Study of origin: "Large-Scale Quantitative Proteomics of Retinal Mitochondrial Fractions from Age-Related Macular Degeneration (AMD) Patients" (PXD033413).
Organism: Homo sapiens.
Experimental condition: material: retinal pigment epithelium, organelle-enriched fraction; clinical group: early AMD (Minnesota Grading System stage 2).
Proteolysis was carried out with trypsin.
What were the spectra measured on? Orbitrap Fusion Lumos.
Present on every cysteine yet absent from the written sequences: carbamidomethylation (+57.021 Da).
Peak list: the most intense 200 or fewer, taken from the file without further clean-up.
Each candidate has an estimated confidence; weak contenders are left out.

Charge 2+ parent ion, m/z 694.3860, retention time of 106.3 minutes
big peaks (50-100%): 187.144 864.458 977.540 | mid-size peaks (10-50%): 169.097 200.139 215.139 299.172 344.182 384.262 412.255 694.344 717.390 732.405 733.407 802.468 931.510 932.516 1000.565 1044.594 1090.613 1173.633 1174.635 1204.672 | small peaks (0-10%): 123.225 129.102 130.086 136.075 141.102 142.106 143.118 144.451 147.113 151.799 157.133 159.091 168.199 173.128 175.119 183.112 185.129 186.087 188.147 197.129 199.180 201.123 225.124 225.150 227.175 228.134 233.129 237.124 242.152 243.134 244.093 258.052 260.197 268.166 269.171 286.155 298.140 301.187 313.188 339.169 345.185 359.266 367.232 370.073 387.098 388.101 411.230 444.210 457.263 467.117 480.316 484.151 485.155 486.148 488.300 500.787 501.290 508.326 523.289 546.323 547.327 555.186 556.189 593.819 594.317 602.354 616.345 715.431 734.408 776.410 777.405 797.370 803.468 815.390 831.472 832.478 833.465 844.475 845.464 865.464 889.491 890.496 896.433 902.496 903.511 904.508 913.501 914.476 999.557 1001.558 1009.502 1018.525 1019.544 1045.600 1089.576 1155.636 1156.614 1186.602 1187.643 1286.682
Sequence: TIEIESLNEVLK (very strong, 99%)
Mods: none | Error: -2.3 ppm | Intensity explained: 40% | Neutral mass: 1386.757 Da
Ion assignments:
187.14: a2
1173.63: y10
215.14: b2
931.51: y8
1174.64: y10 isotope
1044.59: y9
344.18: b3
802.47: y7
932.52: y8 isotope
197.13: b2-H2O
1045.60: y9 isotope
715.43: y6
803.47: y7 isotope
602.35: y5
914.48: y8-NH3
147.11: y1
188.15: a2 isotope
913.50: y8-H2O
129.10: y1-H2O
260.20: y2
1155.64: y10-H2O
444.21: internal ESLN
1156.61: y10-NH3
359.27: y3
345.19: b3 isotope
130.09: y1-NH3
457.26: b4
Probable co-eluting peptide: LANILFTQELAR, charge 2, m/z 694.90; its peaks: y1 175.12, b2 185.13, b3 299.17, b4 412.26, y5 616.35, y6 717.39, y7 864.46, y8 977.54, y10 1204.67